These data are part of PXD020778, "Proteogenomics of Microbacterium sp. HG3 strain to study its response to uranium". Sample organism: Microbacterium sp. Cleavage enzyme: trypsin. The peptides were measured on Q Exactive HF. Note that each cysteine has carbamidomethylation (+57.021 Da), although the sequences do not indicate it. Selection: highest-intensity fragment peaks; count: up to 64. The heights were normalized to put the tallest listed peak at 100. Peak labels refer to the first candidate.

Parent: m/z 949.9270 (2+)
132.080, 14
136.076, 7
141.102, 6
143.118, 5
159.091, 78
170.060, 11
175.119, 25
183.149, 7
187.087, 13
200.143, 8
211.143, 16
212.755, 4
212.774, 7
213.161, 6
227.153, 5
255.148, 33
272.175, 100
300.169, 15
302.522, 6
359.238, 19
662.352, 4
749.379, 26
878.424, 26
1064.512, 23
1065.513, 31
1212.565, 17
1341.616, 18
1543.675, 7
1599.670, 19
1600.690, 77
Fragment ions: imm. W = 159.091; y1 = 175.119; a2 = 272.175; b2 = 300.169; y3 = 359.238; y6 = 662.352; y7 = 749.379; y8 = 878.424; y9 = 1064.512; y14 = 1599.670
Assignment: WIGSDEFWESSTDALR
Conf.: probable, 90%
PTMs: none
Chemical formula: C85H119N21O29
Monoisotopic mass: 1897.8483 Da
Precursor mass error: -4.6 ppm
Intensity explained: 53%
Backbone bonds with an ion: 7 of 15
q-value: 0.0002
Precursor neutral mass: 1897.839 Da
Residues the ladder does not order: W1-I2, G3-F7, S11-D13, A14-L15